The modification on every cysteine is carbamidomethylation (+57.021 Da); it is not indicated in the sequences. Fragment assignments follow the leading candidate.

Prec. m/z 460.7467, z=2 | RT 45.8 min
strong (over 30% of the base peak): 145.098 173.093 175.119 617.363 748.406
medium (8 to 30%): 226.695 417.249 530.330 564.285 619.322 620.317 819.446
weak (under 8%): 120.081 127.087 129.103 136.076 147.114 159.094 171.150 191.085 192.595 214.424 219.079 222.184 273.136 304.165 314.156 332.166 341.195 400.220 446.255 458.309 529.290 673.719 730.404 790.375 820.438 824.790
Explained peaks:
175.119,y_1 +R
304.165,y_2 +E
417.249,y_3 +I
530.330,y_4 +L
617.363,y_5 +S
748.406,y_6 +M
819.446,y_7 +A
173.093,b_2 +TA
400.220,y_3-NH3
730.404,y_6-H2O
145.098,a_2
191.085,internal-MS-CO
219.079,internal-MS
314.156,internal-MSL-H2O
332.166,internal-MSL
Candidate peptides: {"TAMSLIER": "99%"}
Modified residues: none | Chemical formula: C38H69N11O13S | Monoisotopic mass: 919.4797 Da | Explained intensity: 76% | Bonds covered: 7 of 7 | Protein match: Activating signal cointegrator 1 complex subunit 3 (ASCC3, Q8N3C0) | Position in protein: 731-738 | Measured neutral mass: 919.479 Da | Residues the ladder does not order: none

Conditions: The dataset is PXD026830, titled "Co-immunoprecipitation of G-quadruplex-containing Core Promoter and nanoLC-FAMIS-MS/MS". Taxon: Homo sapiens. The study asks how G-quadruplex structures in core promoter DNA influence transcription by identifying nuclear proteins that bind a biotin-labeled G4-forming core promoter DNA. Pull-downs with HEK293T nuclear extract were done with or without the G4-stabilizing ligand TMPyP4 (20 µM). Sample conditions: strain: HEK293T; material: nuclear extract; extract: pull-down with biotinylated G4-containing core promoter DNA; treatment: vehicle (DMSO). Proteolytic enzyme: trypsin. MS2 spectra: HCD, acquired on Orbitrap Exploris 480.